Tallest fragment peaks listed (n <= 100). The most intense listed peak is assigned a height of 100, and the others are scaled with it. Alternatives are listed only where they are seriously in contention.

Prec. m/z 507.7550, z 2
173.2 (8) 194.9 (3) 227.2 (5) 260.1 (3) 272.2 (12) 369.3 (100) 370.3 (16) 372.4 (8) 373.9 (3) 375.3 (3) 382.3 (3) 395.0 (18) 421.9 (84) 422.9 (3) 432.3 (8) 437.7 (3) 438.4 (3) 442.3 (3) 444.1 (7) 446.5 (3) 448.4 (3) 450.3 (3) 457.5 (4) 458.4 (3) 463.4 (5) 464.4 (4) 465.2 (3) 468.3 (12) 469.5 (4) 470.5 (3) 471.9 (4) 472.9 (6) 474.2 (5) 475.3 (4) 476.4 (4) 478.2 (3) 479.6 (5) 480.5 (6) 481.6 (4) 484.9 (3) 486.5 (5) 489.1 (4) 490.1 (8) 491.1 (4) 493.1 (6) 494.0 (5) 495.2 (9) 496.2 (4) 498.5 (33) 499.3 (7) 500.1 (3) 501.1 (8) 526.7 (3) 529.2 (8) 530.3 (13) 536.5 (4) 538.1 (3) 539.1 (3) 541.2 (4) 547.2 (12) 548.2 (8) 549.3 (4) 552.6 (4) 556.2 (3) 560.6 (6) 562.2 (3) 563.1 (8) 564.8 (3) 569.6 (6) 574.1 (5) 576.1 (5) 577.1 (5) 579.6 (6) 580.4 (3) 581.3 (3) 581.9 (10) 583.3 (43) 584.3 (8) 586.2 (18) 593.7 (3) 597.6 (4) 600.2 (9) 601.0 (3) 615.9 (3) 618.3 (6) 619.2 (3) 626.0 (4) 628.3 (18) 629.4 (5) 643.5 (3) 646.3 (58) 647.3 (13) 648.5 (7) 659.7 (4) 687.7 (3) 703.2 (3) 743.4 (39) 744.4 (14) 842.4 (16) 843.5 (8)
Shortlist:
- TAVC[+57.0215]DVPPR, probability 0.99
Mods: carbamidomethylation on C4
Chemical formula: C42H71N13O14S
Matched intensity: 58%
Bond coverage: 5 of 8
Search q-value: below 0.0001
Source protein: Tubulin beta chain (CGI_10010163, K1PN21)
Location: 351-359
Protein's organism: Magallana gigas
Residues whose order the peaks leave open: T1-A2, P7-R9
Fragment matches:
  369.3 y3
  421.9 y7++
  646.3 b6
  583.3 y5
  743.4 y6
  498.5 p-H2O++
  628.3 b6-H2O
  370.3 y3 13C
  842.4 y7
  744.4 y6 13C
  647.3 b6 13C
  547.2 b5
  468.3 y4
  272.2 y2 or b3
  843.5 y7 13C
  372.4 y6++
  584.3 y5 13C
  173.2 b2
  432.3 b4
  529.2 b5-H2O
  629.4 b6-H2O 13C
  469.5 y4 13C

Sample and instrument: The biological source of the sample is Magallana gigas. The proteins were cleaved with trypsin. The experiment used CID for fragmentation. Expect fragment mass errors of up to 0.5 m/z.